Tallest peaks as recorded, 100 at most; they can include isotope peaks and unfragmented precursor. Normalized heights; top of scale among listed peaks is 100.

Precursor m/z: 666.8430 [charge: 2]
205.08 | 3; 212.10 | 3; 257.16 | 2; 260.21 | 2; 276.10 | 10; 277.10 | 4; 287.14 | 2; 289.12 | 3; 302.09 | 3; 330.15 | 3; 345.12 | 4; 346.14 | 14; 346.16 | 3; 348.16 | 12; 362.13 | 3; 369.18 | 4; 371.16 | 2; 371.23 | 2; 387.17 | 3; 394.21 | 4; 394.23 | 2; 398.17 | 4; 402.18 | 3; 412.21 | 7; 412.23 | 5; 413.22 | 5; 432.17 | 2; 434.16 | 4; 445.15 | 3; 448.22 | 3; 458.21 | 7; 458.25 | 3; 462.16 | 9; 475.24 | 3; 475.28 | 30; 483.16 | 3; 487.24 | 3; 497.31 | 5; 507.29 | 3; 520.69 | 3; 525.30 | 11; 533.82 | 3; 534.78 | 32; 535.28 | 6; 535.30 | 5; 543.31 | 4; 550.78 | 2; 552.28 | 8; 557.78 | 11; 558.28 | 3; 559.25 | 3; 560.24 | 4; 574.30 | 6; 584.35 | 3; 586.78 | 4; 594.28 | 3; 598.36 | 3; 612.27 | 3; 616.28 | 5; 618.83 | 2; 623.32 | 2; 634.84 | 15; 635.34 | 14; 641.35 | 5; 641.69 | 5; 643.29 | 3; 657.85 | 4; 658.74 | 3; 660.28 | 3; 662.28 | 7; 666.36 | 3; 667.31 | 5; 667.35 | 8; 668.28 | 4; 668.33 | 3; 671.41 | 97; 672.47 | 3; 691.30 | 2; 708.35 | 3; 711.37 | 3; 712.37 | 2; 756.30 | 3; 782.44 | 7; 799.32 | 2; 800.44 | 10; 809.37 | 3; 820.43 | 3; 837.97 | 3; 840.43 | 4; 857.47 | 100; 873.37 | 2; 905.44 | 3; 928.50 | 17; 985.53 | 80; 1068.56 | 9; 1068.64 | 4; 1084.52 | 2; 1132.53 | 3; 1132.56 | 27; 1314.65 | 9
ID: SIM[+15.9949]GAGEPVSQLK [confident, 99%]
Mods: oxidation on M3; Elemental formula: C56H97N15O20S; Calculated mass: 1331.6755 Da; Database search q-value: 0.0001; Measured neutral mass: 1331.671 Da
Peak labels: 276.10 (int. M[+15.9949]GA) | 277.10 (int. M[+15.9949]GA isotope) | 330.15 (b3-H2O) | 348.16 (b3) | 371.23 (y3-NH3) | 387.17 (b4-H2O) | 412.21 (b5-CH4SO) | 458.21 (b5-H2O) | 458.25 (y4-NH3) | 475.28 (y4) | 525.30 (int. PVSQL) | 557.78 (y11-H2O++) | 558.28 (y11-H2O++ isotope) | 623.32 (y12++) | 634.84 (precursor-CH4SO++) | 635.34 (precursor-CH4SO++ isotope) | 657.85 (precursor-H2O++) | 662.28 (b7) | 671.41 (y6) | 782.44 (y7-H2O) | 800.44 (y7) | 840.43 (y8-NH3) | 857.47 (y8) | 928.50 (y9) | 985.53 (y10) | 1068.56 (y11-CH4SO) | 1132.56 (y11)

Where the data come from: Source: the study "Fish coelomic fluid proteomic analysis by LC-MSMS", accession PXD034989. Proteins were digested with trypsin. The instrument was timsTOF Pro.